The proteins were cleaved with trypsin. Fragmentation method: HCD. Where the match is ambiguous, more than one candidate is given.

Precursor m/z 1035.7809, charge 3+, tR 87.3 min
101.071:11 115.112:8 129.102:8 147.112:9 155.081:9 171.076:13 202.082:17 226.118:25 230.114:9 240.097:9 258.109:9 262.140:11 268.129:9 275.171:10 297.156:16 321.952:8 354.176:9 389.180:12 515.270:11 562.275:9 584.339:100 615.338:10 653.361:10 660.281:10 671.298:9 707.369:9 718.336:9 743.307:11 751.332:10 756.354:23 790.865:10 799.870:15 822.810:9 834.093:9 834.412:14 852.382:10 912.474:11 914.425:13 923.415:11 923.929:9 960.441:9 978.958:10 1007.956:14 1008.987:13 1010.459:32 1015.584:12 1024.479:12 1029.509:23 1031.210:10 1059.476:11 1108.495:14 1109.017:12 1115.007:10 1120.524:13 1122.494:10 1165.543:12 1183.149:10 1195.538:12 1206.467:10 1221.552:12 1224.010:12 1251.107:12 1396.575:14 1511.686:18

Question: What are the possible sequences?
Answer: GGSLGC(+57.02)QTEADSDTQSPQYLSATS(+79.97)PPKDK, probability 99%

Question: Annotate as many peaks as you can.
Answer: y1 (147.112) | y2 (262.140) | y5 (584.339) | y6 (751.332) | y7 (852.382) | y8 (923.415) | y9 (1010.459) | y10++ (562.275) | y13 (1511.686) | y13++ (756.354) | y14++ (799.870) | y16++ (914.425) | y20++ (1108.495) | b3 (202.082) | b7 (660.281) | y1-H2O (129.102) | y6-H3PO4 (653.361) | y9-H3PO4 (912.474) | y13-H3PO4++ (707.369) | y14-H2O++ (790.865) | b4-H2O (297.156) | b5-H2O (354.176) | b8-H2O (743.307) | PQ internal (226.118) | QT internal (230.114) | PQY internal (389.180) | immonium Q (101.071)

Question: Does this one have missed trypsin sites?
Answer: n = 1; after K27.

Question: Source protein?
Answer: Protein piccolo (PCLO, Q9Y6V0), residues 3562 to 3590.

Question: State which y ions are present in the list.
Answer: y1, y2, y5, y6, y7, y8, y9, y10, y13, y14, y16 and y20.